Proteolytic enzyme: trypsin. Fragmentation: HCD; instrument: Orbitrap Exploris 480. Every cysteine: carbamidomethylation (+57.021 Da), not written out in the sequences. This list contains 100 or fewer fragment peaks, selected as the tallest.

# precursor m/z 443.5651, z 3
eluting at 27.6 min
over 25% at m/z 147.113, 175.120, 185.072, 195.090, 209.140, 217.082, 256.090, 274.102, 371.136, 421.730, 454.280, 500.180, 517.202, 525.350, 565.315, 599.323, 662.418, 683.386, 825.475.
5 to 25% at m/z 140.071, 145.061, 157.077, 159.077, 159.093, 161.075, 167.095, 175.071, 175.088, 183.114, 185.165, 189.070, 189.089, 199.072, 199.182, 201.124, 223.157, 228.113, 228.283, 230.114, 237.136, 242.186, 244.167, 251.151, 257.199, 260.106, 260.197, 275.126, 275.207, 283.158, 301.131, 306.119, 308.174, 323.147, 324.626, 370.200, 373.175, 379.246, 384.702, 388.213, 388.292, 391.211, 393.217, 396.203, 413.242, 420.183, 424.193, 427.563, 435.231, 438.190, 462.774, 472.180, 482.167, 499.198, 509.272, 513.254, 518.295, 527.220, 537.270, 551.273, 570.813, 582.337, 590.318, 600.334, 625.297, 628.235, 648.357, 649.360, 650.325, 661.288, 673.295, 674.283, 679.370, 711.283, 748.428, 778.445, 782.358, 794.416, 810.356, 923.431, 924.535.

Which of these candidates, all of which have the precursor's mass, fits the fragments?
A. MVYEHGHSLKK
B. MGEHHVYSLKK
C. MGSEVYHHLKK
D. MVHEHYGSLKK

Candidate C: MGSEVYHHLKK. Matched b and y fragment ions: 4 for A, 6 for B, 12 for C and 4 for D.

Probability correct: 99%
Annotated peaks: 147.113 = y1, 161.075 = a2, 189.070 = b2, 257.199 = y2-H2O, 274.102 = GSE internal, 275.207 = y2, 373.175 = GSEV internal, 379.246 = HLK internal, 388.213 = HHL internal, 388.292 = y3, 413.242 = y6++, 438.190 = YHH internal, 462.774 = y7++, 518.295 = y8-H2O++, 525.350 = y4, 551.273 = YHHL internal, 570.813 = y9++, 590.318 = y10-H2O++, 599.323 = y10++, 662.418 = y5, 825.475 = y6, 924.535 = y7